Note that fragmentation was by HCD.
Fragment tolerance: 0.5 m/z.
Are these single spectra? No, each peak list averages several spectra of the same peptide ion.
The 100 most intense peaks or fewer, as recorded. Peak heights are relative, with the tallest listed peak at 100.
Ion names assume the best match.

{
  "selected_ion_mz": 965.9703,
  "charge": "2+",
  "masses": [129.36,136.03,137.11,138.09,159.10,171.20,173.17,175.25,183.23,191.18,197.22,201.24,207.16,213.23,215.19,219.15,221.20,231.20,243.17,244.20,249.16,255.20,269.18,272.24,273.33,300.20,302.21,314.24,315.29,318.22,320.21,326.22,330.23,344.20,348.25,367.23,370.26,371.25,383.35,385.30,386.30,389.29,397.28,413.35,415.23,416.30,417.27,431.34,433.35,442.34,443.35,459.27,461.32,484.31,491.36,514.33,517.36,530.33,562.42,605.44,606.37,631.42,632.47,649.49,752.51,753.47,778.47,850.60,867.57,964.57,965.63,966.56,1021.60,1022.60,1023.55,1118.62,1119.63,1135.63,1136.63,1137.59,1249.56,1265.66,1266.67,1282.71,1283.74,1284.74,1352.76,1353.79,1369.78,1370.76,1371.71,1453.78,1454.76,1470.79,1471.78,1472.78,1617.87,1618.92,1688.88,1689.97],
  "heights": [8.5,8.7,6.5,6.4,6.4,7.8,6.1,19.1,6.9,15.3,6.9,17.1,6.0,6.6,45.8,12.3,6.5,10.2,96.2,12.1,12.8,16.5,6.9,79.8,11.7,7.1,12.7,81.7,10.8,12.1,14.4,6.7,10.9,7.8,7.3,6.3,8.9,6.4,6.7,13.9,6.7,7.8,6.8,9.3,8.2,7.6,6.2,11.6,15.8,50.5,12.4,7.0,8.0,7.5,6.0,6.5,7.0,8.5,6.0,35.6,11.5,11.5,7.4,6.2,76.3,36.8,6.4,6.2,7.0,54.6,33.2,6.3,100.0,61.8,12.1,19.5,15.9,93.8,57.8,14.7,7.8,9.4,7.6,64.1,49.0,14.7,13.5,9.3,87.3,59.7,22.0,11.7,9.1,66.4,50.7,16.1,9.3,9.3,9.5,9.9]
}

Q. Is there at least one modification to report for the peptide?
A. No, nothing to report.

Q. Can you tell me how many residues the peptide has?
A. 17 residues long.

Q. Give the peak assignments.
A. 175.25: y1+ +R; 272.24: y2+ +P; 385.30: y3+ +L; 442.34: y4+ +G; 605.44: y5+ +Y; 752.51: y6+ +F; 867.57: y7+ +D; 1021.60: y9+ +GP; 1135.63: y10+ +N; 1282.71: y11+ +F; 1369.78: y12+ +S; 1470.79: y13+ +T; 1617.87: y14+ +F; 1688.88: y15+ +A; 243.17: b2+ +LE; 314.24: b3+ +A; 461.32: b4+ +F; 562.42: b5+ +T; 649.49: b6+ +S; 255.20: y2-NH3+; 367.23: y3-H2O+; 850.60: y7-NH3+; 1118.62: y10-NH3+; 1265.66: y11-NH3+; 1352.76: y12-NH3+; 1453.78: y13-NH3+; 631.42: b6-H2O+; 778.47: b7-H2O+; 215.19: a2+; 433.35: a4+; 136.03: imm Y; 606.37: y5+ M+1; 753.47: y6+ M+1; 1022.60: y9+ M+1; 1119.63: y10-NH3+ M+1; 1136.63: y10+ M+1; 1266.67: y11-NH3+ M+1; 1283.74: y11+ M+1; 1353.79: y12-NH3+ M+1; 1370.76: y12+ M+1; 1454.76: y13-NH3+ M+1; 1471.78: y13+ M+1; 1618.92: y14+ M+1; 1689.97: y15+ M+1

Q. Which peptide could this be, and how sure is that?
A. LEAFTSFNGPDFYGLPR (prob. 0.99)